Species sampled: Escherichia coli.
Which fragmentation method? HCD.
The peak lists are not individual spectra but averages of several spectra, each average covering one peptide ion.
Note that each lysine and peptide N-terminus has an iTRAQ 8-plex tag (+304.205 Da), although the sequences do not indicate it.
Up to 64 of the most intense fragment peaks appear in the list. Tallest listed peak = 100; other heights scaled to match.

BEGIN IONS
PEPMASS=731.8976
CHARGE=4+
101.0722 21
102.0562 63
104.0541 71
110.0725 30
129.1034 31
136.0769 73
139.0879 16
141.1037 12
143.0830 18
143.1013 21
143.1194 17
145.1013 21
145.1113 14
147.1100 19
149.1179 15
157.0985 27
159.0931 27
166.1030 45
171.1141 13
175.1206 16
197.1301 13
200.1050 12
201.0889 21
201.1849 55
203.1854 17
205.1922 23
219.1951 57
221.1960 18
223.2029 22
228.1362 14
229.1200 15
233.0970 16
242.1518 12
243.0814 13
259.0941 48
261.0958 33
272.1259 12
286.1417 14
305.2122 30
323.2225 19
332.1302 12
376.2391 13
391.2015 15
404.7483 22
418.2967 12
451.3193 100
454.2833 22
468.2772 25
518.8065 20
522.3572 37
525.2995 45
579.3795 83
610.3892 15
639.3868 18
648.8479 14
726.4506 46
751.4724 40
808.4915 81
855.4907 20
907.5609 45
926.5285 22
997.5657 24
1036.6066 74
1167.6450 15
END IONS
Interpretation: YGILGVEMEAAGIYGVAAEFGAK [99%]
Modifications: only the fixed ones; Formula: C120[13C]14H210N30[15N]2O38S; Monoisotopic mass: 2923.5615 Da; Source protein: Purine nucleoside phosphorylase DeoD-type (deoD, P0ABP8); Protein's organism: Escherichia coli
Labelled peaks: [(451.3193, "y1"), (522.3572, "y2"), (579.3795, "y3"), (726.4506, "y4"), (855.4907, "y5"), (926.5285, "y6"), (997.5657, "y7"), (468.2772, "b1"), (525.2995, "b2"), (751.4724, "b4"), (808.4915, "b5"), (907.5609, "b6"), (1036.6066, "b7"), (1167.6450, "b8"), (610.3892, "a3"), (129.1034, "internal-GV-CO"), (143.0830, "internal-AA"), (143.1194, "internal-GI-CO"), (157.0985, "internal-GV"), (171.1141, "internal-GI"), (200.1050, "internal-AAG"), (201.0889, "internal-EA"), (228.1362, "internal-GVA"), (229.1200, "internal-VE"), (233.0970, "internal-EM-CO"), (242.1518, "internal-AGI"), (243.0814, "internal-EM-H2O"), (261.0958, "internal-EM"), (272.1259, "internal-EAA"), (286.1417, "internal-GVE"), (332.1302, "internal-MEA"), (391.2015, "internal-GIYG"), (102.0562, "immonium E"), (104.0541, "immonium M"), (136.0769, "immonium Y"), (305.2122, "cleaved tag")]